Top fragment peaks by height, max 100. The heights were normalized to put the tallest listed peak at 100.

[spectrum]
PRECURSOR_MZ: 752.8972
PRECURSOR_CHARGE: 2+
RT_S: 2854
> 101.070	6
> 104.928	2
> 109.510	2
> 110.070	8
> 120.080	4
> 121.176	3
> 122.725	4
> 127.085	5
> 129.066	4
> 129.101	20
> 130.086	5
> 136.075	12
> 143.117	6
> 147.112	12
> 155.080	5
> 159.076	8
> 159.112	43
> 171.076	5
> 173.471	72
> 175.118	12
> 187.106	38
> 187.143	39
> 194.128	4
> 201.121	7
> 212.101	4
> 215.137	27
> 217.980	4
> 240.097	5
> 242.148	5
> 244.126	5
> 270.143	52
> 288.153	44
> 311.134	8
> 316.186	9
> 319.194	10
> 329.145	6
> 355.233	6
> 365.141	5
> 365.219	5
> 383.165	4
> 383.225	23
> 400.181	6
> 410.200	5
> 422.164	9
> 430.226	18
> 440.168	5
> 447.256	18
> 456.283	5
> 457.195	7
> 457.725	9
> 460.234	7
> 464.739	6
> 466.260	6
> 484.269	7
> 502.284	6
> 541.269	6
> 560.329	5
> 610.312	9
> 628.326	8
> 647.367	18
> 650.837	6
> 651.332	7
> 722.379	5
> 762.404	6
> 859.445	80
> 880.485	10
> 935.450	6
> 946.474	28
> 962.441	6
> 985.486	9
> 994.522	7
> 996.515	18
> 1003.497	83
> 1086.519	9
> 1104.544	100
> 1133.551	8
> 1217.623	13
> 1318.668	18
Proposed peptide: SVTLTGSPDSIQTAK
Probability: 0.99
Mods: none; Calculated monoisotopic mass: 1503.7781 Da; Error: +1.2 ppm; Backbone bonds with an ion: 12 of 14; From protein: Far upstream element-binding protein 2 (H4Q32_003773, A0ABQ8MX74); Location: 136-150; Protein's organism: Labeo rohita
Annotation: 101.070 -> imm Q, 129.101 -> y_1-H2O, 130.086 -> y_1-NH3, 147.112 -> y_1, 159.076 -> TG internal, 159.112 -> a_2, 187.106 -> b_2, 187.143 -> TL-CO internal, 201.121 -> y_2-NH3, 215.137 -> TL internal, 242.148 -> IQ internal, 270.143 -> b_3-H2O, 288.153 -> b_3, 316.186 -> TLT internal, 319.194 -> y_3, 383.225 -> b_4-H2O, 430.226 -> y_8^2, 447.256 -> y_4, 464.739 -> y_9-H2O^2, 484.269 -> b_5-H2O, 502.284 -> b_5, 560.329 -> y_5, 628.326 -> b_7-H2O, 647.367 -> y_6, 650.837 -> y_13-H2O^2, 651.332 -> y_13-NH3^2, 762.404 -> y_7, 859.445 -> y_8, 946.474 -> y_9, 985.486 -> y_10-H2O, 1003.497 -> y_10, 1086.519 -> y_11-H2O, 1104.544 -> y_11, 1217.623 -> y_12, 1318.668 -> y_13

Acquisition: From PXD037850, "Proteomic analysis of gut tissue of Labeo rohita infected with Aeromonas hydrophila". Sampled organism(s): Labeo rohita. Sample conditions: material: intestine tissue; treatment: vehicle (PBS injection); time: 48 hours post infection. Digestion was done with trypsin. Precursors were fragmented using HCD; instrument: Orbitrap Fusion.